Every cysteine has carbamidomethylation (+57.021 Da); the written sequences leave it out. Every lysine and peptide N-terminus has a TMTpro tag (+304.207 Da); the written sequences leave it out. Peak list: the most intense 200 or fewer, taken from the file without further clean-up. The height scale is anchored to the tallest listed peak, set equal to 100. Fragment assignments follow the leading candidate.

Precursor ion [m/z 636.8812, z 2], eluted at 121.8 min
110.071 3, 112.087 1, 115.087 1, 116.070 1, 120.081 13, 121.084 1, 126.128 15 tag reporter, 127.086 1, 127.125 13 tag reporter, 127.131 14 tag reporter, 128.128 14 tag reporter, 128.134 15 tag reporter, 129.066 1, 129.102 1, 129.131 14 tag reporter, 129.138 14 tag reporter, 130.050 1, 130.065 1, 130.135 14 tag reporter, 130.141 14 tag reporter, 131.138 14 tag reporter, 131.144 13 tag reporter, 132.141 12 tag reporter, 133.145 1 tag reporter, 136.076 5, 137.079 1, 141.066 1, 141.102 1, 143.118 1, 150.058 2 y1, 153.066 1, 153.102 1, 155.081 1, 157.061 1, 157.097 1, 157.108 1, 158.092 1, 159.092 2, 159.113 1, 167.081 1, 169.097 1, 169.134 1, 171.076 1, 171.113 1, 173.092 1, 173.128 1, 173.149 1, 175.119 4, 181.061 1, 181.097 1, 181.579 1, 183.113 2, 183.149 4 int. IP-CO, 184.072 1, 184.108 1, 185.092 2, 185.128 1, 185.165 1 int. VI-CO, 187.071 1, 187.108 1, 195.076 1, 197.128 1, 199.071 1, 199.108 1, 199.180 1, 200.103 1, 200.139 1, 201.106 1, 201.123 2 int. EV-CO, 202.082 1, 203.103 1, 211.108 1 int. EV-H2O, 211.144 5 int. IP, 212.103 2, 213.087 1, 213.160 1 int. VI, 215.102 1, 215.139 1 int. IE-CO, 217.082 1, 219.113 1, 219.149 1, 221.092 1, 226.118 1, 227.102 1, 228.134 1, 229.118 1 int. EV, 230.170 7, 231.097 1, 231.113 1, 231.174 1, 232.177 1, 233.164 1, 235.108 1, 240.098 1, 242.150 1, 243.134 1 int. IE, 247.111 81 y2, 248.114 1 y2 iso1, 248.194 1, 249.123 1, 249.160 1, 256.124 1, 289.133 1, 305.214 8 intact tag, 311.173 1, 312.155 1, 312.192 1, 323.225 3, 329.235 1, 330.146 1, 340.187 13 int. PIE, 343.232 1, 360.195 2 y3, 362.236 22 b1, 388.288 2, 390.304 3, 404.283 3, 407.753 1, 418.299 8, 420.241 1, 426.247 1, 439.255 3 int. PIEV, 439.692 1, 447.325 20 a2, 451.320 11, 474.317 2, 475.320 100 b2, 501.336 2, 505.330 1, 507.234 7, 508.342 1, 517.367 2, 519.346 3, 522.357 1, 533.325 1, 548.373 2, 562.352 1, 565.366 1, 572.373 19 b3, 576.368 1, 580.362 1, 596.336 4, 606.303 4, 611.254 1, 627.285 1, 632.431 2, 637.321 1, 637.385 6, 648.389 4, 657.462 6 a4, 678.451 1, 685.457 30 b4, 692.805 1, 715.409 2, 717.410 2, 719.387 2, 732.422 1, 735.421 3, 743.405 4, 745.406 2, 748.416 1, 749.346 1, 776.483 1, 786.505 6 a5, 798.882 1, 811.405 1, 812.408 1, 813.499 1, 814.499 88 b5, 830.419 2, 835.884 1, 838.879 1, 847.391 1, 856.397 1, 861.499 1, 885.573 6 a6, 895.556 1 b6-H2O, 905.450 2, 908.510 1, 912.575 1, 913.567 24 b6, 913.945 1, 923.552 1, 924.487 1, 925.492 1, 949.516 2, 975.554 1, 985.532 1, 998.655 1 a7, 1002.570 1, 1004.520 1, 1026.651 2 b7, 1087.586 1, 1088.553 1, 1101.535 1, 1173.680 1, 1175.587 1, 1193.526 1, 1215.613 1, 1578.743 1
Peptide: GIPIEVIPM
Conf.: high, 99%
PTMs: only the fixed ones; Molecular formula: C53[13C]7H102N10[15N]2O15S; Monoisotopic mass: 1271.7484 Da; Precursor error: -0.4 ppm; Share of listed intensity explained: 74%; Bond coverage: 8 of 8; From protein: Ribose-5-phosphate isomerase (Rpia, P47968); Location: 205-213; Taxon: Mus musculus; Precursor neutral mass: 1271.748 Da; Termini: one end was not made by the enzyme; Residues the ladder does not order: none

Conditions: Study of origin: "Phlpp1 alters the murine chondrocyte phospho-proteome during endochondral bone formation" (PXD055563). Taxon: Mus musculus. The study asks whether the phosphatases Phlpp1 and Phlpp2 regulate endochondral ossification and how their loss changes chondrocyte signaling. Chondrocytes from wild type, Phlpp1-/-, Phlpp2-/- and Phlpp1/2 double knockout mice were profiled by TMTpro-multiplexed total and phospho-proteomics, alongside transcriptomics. The sample: material: chondrocytes; extract: total protein (unenriched); fraction: 08. Digestion was done with trypsin. MS instrument: Orbitrap Fusion Lumos.